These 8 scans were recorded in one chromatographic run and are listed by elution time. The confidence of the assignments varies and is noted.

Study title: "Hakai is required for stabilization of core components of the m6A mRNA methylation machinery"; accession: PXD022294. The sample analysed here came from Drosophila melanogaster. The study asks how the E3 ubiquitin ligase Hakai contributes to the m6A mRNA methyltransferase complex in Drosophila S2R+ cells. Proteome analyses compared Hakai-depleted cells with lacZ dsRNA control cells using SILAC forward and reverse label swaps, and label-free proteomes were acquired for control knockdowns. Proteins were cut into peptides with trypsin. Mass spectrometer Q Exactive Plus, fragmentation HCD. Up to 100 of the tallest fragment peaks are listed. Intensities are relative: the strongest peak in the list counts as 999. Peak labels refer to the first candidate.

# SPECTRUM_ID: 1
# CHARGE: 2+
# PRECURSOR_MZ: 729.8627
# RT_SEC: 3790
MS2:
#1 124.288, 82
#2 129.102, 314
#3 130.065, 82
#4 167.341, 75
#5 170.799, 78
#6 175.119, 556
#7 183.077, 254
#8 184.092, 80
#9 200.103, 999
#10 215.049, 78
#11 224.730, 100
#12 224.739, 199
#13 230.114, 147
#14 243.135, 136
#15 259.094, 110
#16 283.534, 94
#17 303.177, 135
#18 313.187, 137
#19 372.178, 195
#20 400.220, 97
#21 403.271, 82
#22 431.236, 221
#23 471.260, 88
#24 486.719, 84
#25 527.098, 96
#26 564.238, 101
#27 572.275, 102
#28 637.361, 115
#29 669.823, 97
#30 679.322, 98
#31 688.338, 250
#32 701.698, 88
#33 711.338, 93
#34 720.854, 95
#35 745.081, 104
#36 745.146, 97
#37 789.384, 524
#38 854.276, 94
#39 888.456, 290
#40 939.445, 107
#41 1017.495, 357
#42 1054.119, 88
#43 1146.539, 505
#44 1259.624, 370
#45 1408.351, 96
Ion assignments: y1+ at 175.119; y2+ at 303.177; y3+ at 431.236; y5+ at 688.338; y6+ at 789.384; y7+ at 888.456; y8+ at 1017.495; y9+ at 1146.539; y10+ at 1259.624; b2+ at 200.103; b3+ at 313.187; b2-NH3+ at 183.077; parent-H2O++ at 720.854; internal TQ at 230.114; internal LE at 243.135; internal EE at 259.094; internal LEE at 372.178
Best match: AQLEEVTQQ(+0.98)QQR 0.55; else AQLEEVTQ(+0.98)QQQR 0.40

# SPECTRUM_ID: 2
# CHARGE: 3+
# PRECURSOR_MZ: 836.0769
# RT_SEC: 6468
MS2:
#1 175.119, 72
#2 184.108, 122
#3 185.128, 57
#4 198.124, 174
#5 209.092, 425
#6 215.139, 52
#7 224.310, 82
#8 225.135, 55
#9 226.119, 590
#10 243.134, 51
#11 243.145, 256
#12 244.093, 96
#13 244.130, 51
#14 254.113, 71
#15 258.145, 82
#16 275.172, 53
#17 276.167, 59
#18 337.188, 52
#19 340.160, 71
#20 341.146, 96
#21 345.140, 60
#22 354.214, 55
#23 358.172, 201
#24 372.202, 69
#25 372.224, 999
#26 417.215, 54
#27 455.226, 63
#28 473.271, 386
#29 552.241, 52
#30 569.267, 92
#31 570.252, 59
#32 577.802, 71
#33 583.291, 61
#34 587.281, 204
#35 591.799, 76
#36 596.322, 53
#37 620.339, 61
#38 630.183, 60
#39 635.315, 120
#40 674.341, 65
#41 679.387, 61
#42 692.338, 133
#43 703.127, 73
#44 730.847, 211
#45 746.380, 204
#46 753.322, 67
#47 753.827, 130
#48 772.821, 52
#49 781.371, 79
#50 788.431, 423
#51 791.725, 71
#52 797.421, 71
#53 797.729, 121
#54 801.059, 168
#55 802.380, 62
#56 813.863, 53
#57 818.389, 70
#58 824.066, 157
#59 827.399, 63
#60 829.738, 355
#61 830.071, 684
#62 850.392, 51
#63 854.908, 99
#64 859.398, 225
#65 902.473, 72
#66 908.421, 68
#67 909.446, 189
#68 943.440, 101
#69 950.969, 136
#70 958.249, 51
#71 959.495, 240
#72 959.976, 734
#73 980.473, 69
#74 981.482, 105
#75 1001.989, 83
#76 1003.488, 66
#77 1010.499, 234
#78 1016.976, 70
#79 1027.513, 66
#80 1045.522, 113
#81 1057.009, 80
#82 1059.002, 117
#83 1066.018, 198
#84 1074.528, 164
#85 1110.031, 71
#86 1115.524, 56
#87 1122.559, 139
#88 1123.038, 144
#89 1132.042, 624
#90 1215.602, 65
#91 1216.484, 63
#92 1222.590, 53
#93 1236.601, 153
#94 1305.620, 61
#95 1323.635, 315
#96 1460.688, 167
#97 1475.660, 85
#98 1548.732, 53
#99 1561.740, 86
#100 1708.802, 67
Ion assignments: y2+ at 275.172; y3+ at 372.224; y4+ at 473.271; y5+ at 620.339; y7+ at 788.431; y8+ at 902.473; y9+ at 959.495; y10+ at 1122.559; y11+ at 1236.601; y12+ at 1323.635; y13+ at 1460.688; y13++ at 730.847; y14+ at 1561.740; y14++ at 781.371; y15+ at 1708.802; y15++ at 854.908; y17++ at 959.976; y18++ at 1010.499; y19++ at 1074.528; y20++ at 1132.042; y21+++ at 797.729; b2+ at 243.145; b3+ at 358.172; b5+ at 587.281; b7+ at 797.421; b9+ at 1045.522; b10++ at 591.799; b11++ at 635.315; b12++ at 692.338; b14++ at 802.380; b15++ at 859.398; b17++ at 943.440; b18++ at 1016.976; y2-NH3+ at 258.145; y3-H2O+ at 354.214; y6-H2O++ at 337.188; y12-H2O+ at 1305.620; y17-H2O++ at 950.969; y18-NH3++ at 1001.989; y19-NH3++ at 1066.018; y20-H2O++ at 1123.038; b2-H2O+ at 225.135; b2-NH3+ at 226.119; b3-H2O+ at 340.160; b3-NH3+ at 341.146; b5-H2O+ at 569.267; b5-NH3+ at 570.252; b9-H2O+ at 1027.513; b10-NH3++ at 583.291; b15-H2O++ at 850.392; parent-H2O+++ at 829.738; parent-NH3+++ at 830.071; internal DQ at 244.093; internal KD at 244.130; internal DQT at 345.140; internal PAFT at 417.215; internal PIFTH at 596.322
Best match: NKDQTPIFTHSNYGNPAFTPQK via the M+1 peak 0.99

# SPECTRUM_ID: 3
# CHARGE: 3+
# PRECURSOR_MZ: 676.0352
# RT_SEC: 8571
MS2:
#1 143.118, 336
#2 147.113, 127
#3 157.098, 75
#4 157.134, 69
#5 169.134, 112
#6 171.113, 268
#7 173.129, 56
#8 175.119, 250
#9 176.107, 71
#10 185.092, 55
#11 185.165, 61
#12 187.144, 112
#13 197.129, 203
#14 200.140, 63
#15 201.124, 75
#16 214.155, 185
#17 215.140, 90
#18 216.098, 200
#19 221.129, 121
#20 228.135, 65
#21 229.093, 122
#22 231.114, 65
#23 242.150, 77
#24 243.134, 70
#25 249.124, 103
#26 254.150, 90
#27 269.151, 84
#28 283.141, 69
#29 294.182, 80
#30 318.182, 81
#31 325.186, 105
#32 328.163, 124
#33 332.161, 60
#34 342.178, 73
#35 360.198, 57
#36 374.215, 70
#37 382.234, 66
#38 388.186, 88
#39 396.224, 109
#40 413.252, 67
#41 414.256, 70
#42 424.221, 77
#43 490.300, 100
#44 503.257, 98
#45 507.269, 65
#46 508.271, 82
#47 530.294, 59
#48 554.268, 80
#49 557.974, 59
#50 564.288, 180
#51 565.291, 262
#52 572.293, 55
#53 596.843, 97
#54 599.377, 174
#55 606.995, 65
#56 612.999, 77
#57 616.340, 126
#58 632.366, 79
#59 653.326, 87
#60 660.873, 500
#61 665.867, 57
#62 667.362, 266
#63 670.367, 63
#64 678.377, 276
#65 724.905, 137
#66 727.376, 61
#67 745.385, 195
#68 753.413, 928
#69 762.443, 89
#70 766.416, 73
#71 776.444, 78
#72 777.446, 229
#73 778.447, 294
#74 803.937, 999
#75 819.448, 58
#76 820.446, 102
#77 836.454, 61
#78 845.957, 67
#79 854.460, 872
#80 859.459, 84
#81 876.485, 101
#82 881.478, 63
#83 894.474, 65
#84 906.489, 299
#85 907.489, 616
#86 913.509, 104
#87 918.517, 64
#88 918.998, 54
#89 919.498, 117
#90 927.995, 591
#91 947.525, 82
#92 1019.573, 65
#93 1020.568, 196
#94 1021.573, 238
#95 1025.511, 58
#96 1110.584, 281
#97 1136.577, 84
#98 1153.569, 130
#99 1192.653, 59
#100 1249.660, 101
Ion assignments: y1+ at 175.119; y11++ at 596.843; y12++ at 632.366; y13++ at 660.873; y14++ at 724.905; y15++ at 753.413; y16++ at 803.937; y17++ at 854.460; y18++ at 927.995; b2+ at 171.113; b3+ at 318.182; y6-H2O++ at 374.215; y8-NH3+ at 918.517; y18-H2O++ at 918.998; a2+ at 143.118; internal GAS at 216.098; internal AVG at 228.135; internal TTGQ at 388.186; y18-H2O++ 13C at 919.498
Best match: AVFTTGQGASAVGLTAYVRR via the M+1 peak 0.90

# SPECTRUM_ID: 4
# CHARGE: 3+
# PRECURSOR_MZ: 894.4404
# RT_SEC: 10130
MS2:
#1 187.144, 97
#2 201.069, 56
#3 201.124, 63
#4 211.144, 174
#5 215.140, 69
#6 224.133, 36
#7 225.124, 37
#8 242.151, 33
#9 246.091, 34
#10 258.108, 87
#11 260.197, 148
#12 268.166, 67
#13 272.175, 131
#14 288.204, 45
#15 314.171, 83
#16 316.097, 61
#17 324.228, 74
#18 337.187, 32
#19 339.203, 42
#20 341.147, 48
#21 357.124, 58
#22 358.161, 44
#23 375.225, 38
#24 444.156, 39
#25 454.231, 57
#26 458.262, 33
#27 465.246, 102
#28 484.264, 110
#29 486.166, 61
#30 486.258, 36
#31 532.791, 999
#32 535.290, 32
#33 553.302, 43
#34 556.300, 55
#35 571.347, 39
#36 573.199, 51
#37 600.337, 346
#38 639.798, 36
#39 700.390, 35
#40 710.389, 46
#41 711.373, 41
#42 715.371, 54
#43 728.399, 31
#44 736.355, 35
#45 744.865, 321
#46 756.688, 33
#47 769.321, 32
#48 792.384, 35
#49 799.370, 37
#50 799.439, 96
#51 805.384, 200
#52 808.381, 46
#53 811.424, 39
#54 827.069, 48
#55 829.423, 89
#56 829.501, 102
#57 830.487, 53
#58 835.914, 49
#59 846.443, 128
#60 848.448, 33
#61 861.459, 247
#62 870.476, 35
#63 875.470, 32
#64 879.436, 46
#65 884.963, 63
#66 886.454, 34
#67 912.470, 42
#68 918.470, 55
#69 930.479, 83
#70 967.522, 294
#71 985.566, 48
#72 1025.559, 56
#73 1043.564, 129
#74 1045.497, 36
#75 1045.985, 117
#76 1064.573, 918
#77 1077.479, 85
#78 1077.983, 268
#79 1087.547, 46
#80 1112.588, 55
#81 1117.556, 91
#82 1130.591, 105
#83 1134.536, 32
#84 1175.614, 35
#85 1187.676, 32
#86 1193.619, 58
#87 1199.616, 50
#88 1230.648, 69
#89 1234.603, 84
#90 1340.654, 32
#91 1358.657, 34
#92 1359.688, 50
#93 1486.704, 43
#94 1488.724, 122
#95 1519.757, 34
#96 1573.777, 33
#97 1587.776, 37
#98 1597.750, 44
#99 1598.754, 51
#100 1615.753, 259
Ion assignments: y2+ at 260.197; y3+ at 375.225; y5+ at 600.337; y6+ at 728.399; y7+ at 799.439; y8+ at 870.476; y9+ at 967.522; y9++ at 484.264; y10+ at 1064.573; y10++ at 532.791; y11+ at 1193.619; b2+ at 215.140; b4+ at 458.262; b5+ at 571.347; b6+ at 700.390; b8+ at 930.479; b9+ at 1043.564; b10+ at 1130.591; b11+ at 1358.657; b12+ at 1486.704; b13+ at 1615.753; b13++ at 808.381; y4-NH3+ at 486.258; y6-H2O+ at 710.389; y6-NH3+ at 711.373; y11-H2O+ at 1175.614; y18-H2O++ at 1045.985; b7-H2O+ at 811.424; b8-H2O+ at 912.470; b9-H2O+ at 1025.559; b10-H2O+ at 1112.588; b11-H2O+ at 1340.654; b13-H2O+ at 1597.750; b13-H2O++ at 799.370; a2+ at 187.144; internal LS at 201.124; internal QE at 258.108; internal SC(+125.05) at 316.097; internal PPAA at 337.187; internal PQD at 341.147; internal C(+125.05)Q at 357.124; internal DLE at 358.161; internal SC(+125.05)Q at 444.156; internal PQDI at 454.231; internal PPAAQ at 465.246; internal C(+125.05)QE at 486.166; internal SC(+125.05)QE at 573.199; b13-H2O+ 13C at 1598.754
Best match: TLKDLEETLSC(+125.05)QEPPAAQPQDIK via the M+2 peak 0.90

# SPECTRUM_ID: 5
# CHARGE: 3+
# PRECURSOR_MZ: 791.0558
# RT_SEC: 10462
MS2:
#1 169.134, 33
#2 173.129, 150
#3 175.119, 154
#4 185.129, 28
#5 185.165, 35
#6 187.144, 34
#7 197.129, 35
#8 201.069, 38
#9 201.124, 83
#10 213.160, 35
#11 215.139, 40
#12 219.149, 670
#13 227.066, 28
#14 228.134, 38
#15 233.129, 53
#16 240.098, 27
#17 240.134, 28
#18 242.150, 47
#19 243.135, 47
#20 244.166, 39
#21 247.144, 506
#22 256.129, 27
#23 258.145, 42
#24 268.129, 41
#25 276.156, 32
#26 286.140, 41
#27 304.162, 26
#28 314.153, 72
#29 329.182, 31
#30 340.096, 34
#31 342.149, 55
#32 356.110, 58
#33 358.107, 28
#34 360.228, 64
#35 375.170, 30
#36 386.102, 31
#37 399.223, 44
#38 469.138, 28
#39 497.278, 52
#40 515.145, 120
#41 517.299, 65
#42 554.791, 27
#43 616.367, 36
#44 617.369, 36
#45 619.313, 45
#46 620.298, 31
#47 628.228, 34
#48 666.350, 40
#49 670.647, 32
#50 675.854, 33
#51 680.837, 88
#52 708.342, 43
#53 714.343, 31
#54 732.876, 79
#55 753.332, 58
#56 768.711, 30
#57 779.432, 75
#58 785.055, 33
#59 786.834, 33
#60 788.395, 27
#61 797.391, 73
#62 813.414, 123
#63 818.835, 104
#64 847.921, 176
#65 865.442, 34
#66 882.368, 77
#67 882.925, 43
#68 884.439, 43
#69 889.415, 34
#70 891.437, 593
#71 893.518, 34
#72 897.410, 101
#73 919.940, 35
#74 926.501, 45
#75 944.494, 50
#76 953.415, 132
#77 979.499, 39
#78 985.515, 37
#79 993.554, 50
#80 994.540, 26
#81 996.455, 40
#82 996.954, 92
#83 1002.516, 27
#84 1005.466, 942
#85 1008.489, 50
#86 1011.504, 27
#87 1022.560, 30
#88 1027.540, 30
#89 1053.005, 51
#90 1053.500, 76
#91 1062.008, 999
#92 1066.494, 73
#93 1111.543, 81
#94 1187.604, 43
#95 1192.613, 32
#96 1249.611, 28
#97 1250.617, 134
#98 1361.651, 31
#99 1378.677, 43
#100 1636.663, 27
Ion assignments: y1+ at 175.119; y2+ at 304.162; y7+ at 993.554; y7++ at 497.278; y8++ at 554.791; y9++ at 619.313; y10++ at 675.854; y11++ at 732.876; y12++ at 797.391; y13++ at 847.921; y14++ at 891.437; y15++ at 1005.466; y15+++ at 670.647; y16++ at 1062.008; y16+++ at 708.342; y17++ at 1111.543; b2+ at 247.144; b3+ at 360.228; y12-H2O++ at 788.395; y14-NH3++ at 882.925; y15-H2O++ at 996.455; y15-NH3++ at 996.954; y16-H2O++ at 1053.005; y16-NH3++ at 1053.500; a2+ at 219.149; internal VI-CO at 185.165; internal VI at 213.160; internal IE-CO at 215.139; internal NI at 228.134; internal IE at 243.135; internal IC(+125.05)-CO at 314.153; internal IC(+125.05) at 342.149
Best match: FVIC(+125.05)STENIEDEYKRLER via the M+2 peak 0.99

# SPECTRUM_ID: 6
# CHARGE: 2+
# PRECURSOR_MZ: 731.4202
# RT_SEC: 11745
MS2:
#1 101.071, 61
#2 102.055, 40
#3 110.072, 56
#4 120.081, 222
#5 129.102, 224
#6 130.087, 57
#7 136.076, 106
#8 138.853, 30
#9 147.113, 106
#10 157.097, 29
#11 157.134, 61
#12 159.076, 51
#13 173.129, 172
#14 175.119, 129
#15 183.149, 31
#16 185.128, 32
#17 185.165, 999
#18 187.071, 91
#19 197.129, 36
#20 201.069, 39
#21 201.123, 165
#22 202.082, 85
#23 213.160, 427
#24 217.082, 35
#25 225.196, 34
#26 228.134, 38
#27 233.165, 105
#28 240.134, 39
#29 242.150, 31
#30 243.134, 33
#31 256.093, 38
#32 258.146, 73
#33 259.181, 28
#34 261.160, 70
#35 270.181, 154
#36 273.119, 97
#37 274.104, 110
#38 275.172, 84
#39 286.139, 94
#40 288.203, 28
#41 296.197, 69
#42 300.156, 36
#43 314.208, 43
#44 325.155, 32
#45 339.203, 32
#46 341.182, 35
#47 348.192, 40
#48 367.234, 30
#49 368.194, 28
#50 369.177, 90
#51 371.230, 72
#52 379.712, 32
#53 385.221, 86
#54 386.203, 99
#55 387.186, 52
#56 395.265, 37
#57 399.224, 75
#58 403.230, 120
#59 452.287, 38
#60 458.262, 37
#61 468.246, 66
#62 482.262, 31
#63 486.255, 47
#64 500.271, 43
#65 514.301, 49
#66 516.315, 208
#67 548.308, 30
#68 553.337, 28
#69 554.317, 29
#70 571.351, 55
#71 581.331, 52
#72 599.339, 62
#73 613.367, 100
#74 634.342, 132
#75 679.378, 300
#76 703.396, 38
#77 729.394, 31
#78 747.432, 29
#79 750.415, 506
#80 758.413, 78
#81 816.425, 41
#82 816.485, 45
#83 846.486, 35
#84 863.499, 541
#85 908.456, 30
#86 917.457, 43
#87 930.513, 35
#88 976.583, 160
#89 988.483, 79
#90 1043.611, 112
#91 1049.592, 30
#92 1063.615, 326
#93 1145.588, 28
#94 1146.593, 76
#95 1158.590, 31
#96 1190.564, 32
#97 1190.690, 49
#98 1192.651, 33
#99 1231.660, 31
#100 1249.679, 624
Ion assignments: y1+ at 147.113; y2+ at 275.172; y3+ at 403.230; y4+ at 516.315; y5+ at 679.378; y6+ at 750.415; y7+ at 863.499; y8+ at 976.583; y9+ at 1063.615; y10+ at 1192.651; y11+ at 1249.679; b2+ at 213.160; b3+ at 270.181; b4+ at 399.224; b5+ at 486.255; b6+ at 599.339; y1-H2O+ at 129.102; y1-NH3+ at 130.087; y2-NH3+ at 258.146; y3-H2O+ at 385.221; y3-NH3+ at 386.203; y11-H2O+ at 1231.660; b5-H2O+ at 468.246; b6-H2O+ at 581.331; a2+ at 185.165; a4+ at 371.230; a5+ at 458.262; internal VG at 157.097; internal IA-CO at 157.134; internal GQ(+0.98)-CO at 159.076; internal SI-CO at 173.129; internal IA at 185.128; internal GQ(+0.98) at 187.071; internal SI at 201.123; internal Q(+0.98)S at 217.082; internal LQ at 242.150; internal GQ(+0.98)S-H2O at 256.093; internal GQ(+0.98)S at 274.104; internal VGQ(+0.98) at 286.139; internal SII-H2O at 296.197; internal SII at 314.208; internal IAY at 348.192; internal GQ(+0.98)SI at 387.186; immonium Q at 101.071; immonium Y at 136.076
Best match: LVGQ(+0.98)SIIAYLQQK 0.99

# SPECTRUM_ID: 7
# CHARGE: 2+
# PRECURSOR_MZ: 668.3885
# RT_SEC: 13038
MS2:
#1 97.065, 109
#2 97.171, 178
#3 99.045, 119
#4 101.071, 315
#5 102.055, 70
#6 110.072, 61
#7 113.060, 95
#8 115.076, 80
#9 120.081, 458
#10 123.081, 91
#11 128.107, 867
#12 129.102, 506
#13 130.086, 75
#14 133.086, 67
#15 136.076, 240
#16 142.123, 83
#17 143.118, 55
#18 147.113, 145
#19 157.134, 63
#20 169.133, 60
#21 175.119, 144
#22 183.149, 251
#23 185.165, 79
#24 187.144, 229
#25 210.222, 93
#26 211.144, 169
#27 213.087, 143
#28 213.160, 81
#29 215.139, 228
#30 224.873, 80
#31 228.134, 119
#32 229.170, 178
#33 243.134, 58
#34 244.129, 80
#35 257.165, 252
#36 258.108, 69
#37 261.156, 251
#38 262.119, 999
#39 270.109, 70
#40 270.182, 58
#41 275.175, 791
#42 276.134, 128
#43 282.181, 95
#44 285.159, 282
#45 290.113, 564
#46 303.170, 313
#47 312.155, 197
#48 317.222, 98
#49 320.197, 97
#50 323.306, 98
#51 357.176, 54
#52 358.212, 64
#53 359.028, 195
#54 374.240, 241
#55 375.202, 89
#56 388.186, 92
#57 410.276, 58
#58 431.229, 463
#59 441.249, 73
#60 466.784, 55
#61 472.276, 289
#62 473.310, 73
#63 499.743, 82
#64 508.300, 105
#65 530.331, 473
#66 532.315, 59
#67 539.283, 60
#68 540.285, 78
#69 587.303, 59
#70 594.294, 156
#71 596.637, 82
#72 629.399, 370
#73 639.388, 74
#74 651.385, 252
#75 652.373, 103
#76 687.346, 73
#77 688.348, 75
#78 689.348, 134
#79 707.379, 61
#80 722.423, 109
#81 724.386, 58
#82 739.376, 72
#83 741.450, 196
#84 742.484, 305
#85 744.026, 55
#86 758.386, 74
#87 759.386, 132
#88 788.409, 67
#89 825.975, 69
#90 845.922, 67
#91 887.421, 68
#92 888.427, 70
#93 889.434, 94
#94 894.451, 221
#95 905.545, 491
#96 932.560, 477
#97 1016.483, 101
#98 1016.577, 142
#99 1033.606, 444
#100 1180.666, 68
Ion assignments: y1+ at 147.113; y2+ at 261.156; y3+ at 374.240; y4+ at 473.310; y5+ at 530.331; y6+ at 629.399; y7+ at 742.484; y8+ at 905.545; y9+ at 1033.606; y10+ at 1180.666; b2+ at 303.170; b3+ at 431.229; b4+ at 594.294; b5+ at 707.379; y1-H2O+ at 129.102; y1-NH3+ at 130.086; y2-NH3+ at 244.129; y9-NH3+ at 1016.577; b2-H2O+ at 285.159; a1+ at 128.107; a2+ at 275.175; internal IVG at 270.182; immonium Q at 101.071; immonium F at 120.081; immonium Y at 136.076
Best match: (+42.01)-LFQYIVGVLNK 0.85; else something unlisted 0.15

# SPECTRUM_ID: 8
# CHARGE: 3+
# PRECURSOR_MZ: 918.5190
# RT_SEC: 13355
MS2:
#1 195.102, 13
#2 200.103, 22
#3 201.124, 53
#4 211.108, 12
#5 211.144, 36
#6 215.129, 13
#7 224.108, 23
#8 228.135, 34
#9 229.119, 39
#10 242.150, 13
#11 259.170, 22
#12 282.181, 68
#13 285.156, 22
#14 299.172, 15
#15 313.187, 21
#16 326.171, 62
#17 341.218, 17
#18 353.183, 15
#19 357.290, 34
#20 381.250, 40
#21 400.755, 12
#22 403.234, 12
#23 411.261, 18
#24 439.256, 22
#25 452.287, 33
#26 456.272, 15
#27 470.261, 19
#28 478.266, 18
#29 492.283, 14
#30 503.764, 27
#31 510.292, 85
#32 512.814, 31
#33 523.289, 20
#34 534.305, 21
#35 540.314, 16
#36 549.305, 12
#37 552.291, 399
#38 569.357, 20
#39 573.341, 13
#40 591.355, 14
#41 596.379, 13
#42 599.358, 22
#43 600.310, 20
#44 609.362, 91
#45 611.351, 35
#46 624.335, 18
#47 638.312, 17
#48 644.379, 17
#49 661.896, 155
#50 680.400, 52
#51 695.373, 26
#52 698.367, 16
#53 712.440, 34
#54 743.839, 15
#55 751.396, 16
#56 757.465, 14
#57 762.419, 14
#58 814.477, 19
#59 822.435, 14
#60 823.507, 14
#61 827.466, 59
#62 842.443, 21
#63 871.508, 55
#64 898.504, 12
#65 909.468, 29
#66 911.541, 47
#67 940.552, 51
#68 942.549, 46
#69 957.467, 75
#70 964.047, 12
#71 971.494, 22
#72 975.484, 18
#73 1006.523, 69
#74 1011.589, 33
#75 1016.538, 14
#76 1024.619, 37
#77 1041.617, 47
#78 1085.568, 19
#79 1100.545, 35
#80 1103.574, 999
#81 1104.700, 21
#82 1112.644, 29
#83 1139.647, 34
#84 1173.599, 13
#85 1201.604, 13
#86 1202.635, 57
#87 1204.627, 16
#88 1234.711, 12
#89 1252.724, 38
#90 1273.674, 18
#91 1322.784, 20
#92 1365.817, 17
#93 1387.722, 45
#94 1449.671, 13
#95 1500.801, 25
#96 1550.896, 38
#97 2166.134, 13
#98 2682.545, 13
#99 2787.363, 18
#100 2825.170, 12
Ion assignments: y6+ at 638.312; y7+ at 751.396; y8+ at 822.435; y9+ at 909.468; y10+ at 1006.523; y10++ at 503.764; y11+ at 1103.574; y11++ at 552.291; y12+ at 1202.635; y13+ at 1273.674; y14+ at 1387.722; y15+ at 1500.801; b2+ at 229.119; b3+ at 326.171; b4+ at 439.256; b5+ at 510.292; b6+ at 609.362; b7+ at 680.400; b8+ at 827.466; b9+ at 940.552; b10+ at 1011.589; b11+ at 1139.647; b12+ at 1252.724; b13+ at 1365.817; b15+ at 1550.896; y11-H2O+ at 1085.568; b2-H2O+ at 211.108; b5-H2O+ at 492.283; b6-H2O+ at 591.355; b12-H2O+ at 1234.711; a2+ at 201.124; a4+ at 411.261; internal AQ at 200.103; internal LP at 211.144; internal IN at 228.135; internal QI at 242.150; internal PIA at 282.181; internal NAV at 285.156; internal INA at 299.172; internal LAQ at 313.187; internal IIN at 341.218; internal PPSA at 353.183; internal PIAV at 381.250; internal AFLA at 403.234; internal PIAVA at 452.287; internal PIAVAF at 599.358
Best match: DLPIAVAFLAQIINAVPPSALSAAFDK via the M+1 peak 0.99